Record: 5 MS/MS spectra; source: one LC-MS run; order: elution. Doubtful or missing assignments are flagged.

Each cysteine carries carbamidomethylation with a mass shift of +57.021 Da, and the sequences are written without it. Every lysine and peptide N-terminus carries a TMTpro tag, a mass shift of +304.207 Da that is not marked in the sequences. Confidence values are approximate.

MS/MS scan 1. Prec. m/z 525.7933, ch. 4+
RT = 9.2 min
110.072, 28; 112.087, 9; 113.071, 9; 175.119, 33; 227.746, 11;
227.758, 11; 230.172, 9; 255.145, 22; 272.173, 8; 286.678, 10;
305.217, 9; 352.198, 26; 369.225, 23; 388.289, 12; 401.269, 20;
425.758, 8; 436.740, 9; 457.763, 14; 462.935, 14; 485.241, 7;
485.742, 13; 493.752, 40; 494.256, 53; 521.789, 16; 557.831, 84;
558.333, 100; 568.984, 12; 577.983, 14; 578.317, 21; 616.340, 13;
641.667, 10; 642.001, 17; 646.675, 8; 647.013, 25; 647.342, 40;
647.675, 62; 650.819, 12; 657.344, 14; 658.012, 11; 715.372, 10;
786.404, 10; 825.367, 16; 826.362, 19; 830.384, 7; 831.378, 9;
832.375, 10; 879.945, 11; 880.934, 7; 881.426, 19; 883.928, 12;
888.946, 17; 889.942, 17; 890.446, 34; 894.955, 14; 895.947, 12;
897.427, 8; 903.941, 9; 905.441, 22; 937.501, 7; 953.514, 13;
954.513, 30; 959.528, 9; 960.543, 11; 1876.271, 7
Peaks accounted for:
558.333: y7^2+ iso1
557.831: y7^2+
493.752: b6^2+
175.119: y1
954.513: b12-H2O^2+
110.072: Imm-H
352.198: y3-NH3
369.225: y3
255.145: y2-NH3
578.317: b10^3+ iso1
401.269: y4^2+
577.983: b10^3+
715.372: b4
305.217: tag ion
112.087: Imm-R-NH3
272.173: y2
485.241: b6-NH3^2+
Top hit: GTHDRDPSEKPPR (fairly confident, 85%)
Chemical formula: C77[13C]14H148N24[15N]4O28; Mass error: +3.4 ppm; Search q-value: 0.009; Species: Homo sapiens

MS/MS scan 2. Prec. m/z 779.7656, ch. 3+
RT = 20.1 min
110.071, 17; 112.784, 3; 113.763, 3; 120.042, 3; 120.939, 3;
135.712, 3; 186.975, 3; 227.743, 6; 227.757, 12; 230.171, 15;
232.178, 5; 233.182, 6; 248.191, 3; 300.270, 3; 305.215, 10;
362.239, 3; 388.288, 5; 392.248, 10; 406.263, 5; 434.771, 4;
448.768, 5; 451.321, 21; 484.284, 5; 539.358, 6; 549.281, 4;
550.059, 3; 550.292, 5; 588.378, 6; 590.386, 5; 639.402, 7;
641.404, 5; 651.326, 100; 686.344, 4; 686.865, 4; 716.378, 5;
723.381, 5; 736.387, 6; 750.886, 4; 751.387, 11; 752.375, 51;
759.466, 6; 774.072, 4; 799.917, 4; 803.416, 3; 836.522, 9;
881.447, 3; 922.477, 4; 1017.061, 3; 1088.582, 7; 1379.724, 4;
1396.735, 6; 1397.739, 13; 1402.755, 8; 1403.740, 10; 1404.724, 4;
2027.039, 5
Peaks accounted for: none
Top hit: none found

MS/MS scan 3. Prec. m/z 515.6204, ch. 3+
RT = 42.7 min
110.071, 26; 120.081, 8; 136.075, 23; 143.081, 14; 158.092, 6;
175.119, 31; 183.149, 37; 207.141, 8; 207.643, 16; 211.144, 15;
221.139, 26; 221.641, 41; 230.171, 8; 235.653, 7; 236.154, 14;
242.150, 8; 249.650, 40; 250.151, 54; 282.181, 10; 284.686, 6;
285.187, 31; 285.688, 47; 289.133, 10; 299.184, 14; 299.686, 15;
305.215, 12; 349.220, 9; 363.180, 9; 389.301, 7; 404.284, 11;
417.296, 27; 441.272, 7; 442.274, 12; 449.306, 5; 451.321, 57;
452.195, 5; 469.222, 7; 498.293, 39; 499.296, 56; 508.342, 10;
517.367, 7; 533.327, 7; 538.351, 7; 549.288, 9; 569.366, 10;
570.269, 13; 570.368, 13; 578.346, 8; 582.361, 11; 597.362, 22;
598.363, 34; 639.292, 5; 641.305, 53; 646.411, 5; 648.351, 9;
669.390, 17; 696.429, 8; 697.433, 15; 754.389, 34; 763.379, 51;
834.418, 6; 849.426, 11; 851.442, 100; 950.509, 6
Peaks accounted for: none
Top hit: no reliable match

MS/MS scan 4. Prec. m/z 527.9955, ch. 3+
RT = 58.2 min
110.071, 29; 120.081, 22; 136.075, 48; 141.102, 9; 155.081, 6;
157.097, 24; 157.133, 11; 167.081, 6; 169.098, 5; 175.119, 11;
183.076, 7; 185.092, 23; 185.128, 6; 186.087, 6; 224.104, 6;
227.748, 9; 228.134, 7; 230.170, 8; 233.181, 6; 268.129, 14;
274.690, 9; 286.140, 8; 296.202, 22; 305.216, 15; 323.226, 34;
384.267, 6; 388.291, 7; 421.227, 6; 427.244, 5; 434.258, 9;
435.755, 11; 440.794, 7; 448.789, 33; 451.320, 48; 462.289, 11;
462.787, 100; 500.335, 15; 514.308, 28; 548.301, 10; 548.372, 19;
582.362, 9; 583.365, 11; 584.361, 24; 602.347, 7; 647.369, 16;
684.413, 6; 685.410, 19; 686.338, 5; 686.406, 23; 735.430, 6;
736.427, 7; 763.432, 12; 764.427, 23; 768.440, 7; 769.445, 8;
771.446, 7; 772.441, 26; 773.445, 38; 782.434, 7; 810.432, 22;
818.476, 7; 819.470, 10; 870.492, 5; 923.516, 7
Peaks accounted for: none
Top hit: no peptide assigned

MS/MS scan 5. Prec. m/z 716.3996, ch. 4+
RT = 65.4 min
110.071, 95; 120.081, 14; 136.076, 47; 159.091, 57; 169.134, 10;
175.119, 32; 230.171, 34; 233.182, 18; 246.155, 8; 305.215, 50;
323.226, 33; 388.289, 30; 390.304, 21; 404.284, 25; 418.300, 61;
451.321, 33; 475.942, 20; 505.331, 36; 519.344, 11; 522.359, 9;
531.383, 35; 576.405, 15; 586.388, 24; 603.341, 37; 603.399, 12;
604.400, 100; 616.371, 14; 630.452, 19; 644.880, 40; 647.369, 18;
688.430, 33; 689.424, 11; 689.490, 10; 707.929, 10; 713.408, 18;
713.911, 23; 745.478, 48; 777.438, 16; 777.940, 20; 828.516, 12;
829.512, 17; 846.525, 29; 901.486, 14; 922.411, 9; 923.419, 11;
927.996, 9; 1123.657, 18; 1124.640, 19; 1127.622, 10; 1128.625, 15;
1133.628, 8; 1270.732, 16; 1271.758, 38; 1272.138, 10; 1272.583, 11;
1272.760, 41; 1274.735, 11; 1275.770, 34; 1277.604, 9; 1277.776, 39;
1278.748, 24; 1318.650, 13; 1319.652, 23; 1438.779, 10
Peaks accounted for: none
Top hit: no peptide assigned

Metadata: Taxon: Homo sapiens. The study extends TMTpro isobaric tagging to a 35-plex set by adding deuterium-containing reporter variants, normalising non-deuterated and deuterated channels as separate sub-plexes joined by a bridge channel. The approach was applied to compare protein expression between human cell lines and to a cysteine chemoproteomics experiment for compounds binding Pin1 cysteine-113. Cell lysis in 8 M urea/EPPS, reduction (TCEP), alkylation (iodoacetamide), chloroform-methanol precipitation, Lys-C/trypsin digestion, TMTpro/TMTproD labelling with bridge channel, pooling, Sep-Pak desalting; Orbitrap Exploris 480 / Eclipse LC-MS/MS. The sample: material: cells. Cleavage enzyme: trypsin. The fragmentation method was HCD.